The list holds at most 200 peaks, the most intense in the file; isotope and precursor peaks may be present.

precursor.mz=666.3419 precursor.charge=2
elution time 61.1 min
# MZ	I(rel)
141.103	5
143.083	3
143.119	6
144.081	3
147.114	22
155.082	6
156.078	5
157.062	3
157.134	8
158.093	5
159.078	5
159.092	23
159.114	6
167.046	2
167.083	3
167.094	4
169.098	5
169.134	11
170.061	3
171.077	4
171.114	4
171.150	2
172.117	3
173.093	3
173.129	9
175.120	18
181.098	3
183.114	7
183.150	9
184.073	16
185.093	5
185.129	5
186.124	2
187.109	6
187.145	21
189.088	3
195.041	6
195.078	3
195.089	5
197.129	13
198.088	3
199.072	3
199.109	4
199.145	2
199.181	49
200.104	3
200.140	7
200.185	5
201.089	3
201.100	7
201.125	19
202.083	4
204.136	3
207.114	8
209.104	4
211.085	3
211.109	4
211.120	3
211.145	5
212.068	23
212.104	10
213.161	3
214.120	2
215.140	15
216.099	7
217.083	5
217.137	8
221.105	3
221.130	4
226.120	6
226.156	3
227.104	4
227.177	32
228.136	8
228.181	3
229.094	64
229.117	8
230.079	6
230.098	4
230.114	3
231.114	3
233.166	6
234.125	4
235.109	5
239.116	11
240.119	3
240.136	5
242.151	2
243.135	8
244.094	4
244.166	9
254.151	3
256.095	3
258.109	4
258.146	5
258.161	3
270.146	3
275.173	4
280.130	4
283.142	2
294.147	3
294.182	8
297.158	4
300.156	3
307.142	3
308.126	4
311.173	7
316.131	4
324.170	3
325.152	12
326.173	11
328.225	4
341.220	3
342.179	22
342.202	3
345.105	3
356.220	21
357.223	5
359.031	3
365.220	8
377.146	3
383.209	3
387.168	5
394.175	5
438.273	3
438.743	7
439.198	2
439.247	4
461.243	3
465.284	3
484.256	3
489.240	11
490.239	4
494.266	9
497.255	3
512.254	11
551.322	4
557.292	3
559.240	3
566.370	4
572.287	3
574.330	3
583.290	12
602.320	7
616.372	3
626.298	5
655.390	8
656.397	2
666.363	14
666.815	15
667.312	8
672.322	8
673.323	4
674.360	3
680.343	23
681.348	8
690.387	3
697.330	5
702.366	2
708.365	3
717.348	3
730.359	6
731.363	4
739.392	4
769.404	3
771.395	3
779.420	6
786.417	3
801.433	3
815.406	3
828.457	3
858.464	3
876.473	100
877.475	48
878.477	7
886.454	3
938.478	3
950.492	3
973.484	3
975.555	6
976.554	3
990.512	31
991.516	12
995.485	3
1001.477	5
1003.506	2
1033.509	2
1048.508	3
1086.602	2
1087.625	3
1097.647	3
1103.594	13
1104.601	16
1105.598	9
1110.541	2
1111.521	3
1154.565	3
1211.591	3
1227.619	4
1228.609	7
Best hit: NNLNPVWEAFK, probability 0.99
Modified residues: none | Formula: C62H90N16O17 | Theoretical neutral mass: 1330.6670 Da | Mass error: +1.7 ppm | Backbone bonds with an ion: 9 of 10 | Source protein: Copine-7 (CPNE7, Q9UBL6) | Residues: 276-286 | Stretches of unproven order: none
Fragment ions: y1+ 147.114, imm W 159.092, a2+ 201.100, b2-H2O+ 211.085, b2-NH3+ 212.068, b2+ 229.094, b2+ iso1 230.098, y2+ 294.182, internal-NPV 311.173, b3-H2O+ 324.170, b3-NH3+ 325.152, b3+ 342.179, y3+ 365.220, internal-PVW 383.209, internal-WEA 387.168, b4-NH3+ 439.198, y4+ 494.266, internal-NPVW 497.255, internal-PVWE 512.254, internal-PVWEA 583.290, y5+ 680.343, y5+ iso1 681.348, internal-PVWEAF 730.359, internal-PVWEAF iso1 731.363, y6+ 779.420, y7+ 876.473, y7+ iso1 877.475, y7+ iso2 878.477, y8-NH3+ 973.484, y8+ 990.512, y8+ iso1 991.516, y9+ 1103.594, y9+ iso1 1104.601, y9+ iso2 1105.598

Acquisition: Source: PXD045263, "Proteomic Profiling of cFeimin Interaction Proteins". Organism: Homo sapiens. Sample conditions: strain: HSkMC; material: skeletal muscle cells; genotype: overexpression of Flag-tagged cFeimin; treatment: adenoviral infection; bait Flag-cFeimin; time: 48 h differentiation; extract: anti-Flag (DYKDDDK) agarose pull-down; fraction: gel region 50-75 kDa. Protein digestion was performed with trypsin. The instrument in this experiment was Orbitrap Fusion; ions were fragmented by HCD.